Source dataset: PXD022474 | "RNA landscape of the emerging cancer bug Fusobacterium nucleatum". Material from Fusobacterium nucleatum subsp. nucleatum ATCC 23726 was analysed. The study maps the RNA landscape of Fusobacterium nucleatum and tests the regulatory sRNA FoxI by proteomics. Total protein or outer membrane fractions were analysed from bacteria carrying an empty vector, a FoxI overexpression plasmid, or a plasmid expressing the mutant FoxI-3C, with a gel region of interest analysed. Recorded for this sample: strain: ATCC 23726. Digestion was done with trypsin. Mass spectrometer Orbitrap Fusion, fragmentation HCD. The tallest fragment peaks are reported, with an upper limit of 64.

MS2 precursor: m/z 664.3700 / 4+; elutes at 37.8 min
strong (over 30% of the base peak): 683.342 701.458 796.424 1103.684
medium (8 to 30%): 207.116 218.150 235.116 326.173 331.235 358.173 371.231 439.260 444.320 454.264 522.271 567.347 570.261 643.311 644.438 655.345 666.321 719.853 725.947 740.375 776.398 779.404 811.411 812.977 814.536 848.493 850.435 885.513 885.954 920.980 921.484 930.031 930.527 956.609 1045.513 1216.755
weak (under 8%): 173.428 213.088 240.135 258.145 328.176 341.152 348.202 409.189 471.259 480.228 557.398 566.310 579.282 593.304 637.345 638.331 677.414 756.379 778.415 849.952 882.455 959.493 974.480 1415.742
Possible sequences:
#1 NDKPDLIYASSPHLFAALGSLILAK, probability 99%
Monoisotopic mass: 2653.4479 Da
Intensity explained: 74%
Bonds covered: 18 of 24
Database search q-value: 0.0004
From protein: Glycosyltransferase, group 1 family protein (HMPREF0397_1952, D5RFG7)
Location: 102-126
Taxon: Fusobacterium nucleatum
Neutral mass: 2653.451 Da
Labelled peaks:
213.088,internal PD
218.150,y2
240.135,internal LGS-H2O
258.145,internal LGS
326.173,internal PDL
331.235,y3
341.152,b3-NH3
348.202,internal PHL
358.173,b3
371.231,internal LGSL
444.320,y4
557.398,y5
566.310,internal PHLFA
570.261,b5
637.345,internal PHLFAA
644.438,y6
655.345,a6
666.321,b6-NH3
677.414,y13++
683.342,b6
701.458,y7
719.853,b13++
725.947,y14++
776.398,b14++
778.415,b7-H2O
779.404,b7-NH3
796.424,b7
812.977,y16++
814.536,y8
848.493,y17++
920.980,b17++
921.484,b17++ isotope
930.031,y18++
930.527,y18++ isotope
956.609,y10
959.493,b8
1103.684,y11
1216.755,y12